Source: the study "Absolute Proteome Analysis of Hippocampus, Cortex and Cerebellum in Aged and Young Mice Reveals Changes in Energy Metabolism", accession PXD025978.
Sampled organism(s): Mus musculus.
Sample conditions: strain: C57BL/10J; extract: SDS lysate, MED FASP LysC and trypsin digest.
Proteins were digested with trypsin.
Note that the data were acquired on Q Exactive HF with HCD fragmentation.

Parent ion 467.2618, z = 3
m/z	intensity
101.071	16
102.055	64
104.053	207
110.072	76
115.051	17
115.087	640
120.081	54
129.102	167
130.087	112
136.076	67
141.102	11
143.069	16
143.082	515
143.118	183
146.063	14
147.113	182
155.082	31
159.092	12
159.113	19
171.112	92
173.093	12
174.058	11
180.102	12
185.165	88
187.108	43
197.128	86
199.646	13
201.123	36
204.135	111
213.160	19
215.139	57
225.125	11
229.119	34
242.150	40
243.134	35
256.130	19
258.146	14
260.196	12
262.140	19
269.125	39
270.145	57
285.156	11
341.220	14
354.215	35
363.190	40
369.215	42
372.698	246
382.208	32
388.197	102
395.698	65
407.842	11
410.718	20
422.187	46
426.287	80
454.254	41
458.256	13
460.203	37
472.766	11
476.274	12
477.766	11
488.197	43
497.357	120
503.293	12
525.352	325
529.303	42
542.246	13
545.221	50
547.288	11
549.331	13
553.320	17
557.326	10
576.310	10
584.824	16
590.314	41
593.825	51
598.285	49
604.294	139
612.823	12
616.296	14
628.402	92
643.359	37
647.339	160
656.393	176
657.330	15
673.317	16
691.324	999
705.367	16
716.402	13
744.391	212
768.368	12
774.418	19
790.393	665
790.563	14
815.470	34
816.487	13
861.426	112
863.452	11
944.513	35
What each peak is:
b5 525.352
y8^2+ 372.698
y8 744.391
imm. M 104.053
y1 147.113
b6 656.393
y1-18 129.102
y7 647.339
a5 497.357
y1-17 130.087
a6 628.402
b4 426.287
y12^2+ 593.825
y6 590.314
y3 363.190
PGGG internal 269.125
PGGGI internal 382.208
y2 262.140
y12-18^2+ 584.824
y5-18^2+ 258.146
y4-18 458.256
y4 476.274
y3-18^2+ 173.093
GGGI internal 285.156
First choice: GRIVVMPGGGITDK
Confidence: secure, 99%
Mods: none
Precursor mass error: -1.2 ppm
Protein: Copper homeostasis protein cutC homolog (Cutc, Q9D8X1)
Measured neutral mass: 1398.764 Da
Residues whose order the peaks leave open: G1-R2, I3-V4